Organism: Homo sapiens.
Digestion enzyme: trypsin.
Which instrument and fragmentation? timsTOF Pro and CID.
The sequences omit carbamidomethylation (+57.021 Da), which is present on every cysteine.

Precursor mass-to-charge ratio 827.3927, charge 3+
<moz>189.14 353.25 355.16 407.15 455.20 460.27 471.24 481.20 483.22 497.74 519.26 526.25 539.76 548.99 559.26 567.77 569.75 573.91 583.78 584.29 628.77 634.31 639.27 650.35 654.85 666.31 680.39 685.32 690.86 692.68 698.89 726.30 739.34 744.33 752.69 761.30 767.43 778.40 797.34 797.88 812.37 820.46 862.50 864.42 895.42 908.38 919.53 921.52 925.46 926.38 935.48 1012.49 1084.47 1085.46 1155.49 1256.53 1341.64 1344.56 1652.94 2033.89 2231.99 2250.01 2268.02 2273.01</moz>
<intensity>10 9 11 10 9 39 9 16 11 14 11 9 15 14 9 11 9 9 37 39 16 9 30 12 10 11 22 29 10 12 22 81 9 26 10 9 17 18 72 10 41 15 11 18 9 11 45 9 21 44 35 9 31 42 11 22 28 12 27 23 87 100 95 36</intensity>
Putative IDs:
1. VIPAADLSEQISTAGTEASGTGNM(+31.99)K (0.40)
2. none of these (0.60)
Assigned peaks:
481.20 y4
628.77 y13^2
639.27 y6
680.39 b7
726.30 y7
767.43 b8
797.34 y8
908.38 y9-18
926.38 y9
1155.49 y12
1256.53 y13
2250.01 y23-18
2268.02 y23